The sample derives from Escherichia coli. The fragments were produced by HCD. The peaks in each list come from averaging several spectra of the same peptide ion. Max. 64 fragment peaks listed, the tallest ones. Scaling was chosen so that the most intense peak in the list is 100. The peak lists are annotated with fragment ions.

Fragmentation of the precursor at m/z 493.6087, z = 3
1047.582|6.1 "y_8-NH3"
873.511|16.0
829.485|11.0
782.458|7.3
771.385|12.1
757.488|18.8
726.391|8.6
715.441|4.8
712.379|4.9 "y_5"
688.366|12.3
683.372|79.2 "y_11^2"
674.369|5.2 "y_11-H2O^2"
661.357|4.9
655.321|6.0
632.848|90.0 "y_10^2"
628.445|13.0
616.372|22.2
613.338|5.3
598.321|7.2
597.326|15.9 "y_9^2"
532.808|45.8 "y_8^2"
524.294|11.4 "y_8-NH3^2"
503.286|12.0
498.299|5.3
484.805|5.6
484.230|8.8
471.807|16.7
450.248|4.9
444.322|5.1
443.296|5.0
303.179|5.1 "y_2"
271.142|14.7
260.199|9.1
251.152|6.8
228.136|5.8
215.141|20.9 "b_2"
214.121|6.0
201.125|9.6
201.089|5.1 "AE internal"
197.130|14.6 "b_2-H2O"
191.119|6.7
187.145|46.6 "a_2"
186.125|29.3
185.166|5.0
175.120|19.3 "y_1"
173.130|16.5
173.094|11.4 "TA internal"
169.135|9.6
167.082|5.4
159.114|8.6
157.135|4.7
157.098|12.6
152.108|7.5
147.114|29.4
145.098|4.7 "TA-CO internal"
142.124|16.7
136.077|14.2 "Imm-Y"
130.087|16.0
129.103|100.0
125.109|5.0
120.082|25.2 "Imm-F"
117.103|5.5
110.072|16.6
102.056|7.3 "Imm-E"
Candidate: LTAEPVRFVYQR
Confidence: 99%
Formula: C68H107N19O18; Calculated mass: 1477.8041 Da; Cleavages seen: 7 of 11; Source protein: Polyphosphate kinase (ppk, P0A7B1); Species: Escherichia coli; Order not fixed by the main ion series: P5-R7, F8-Y10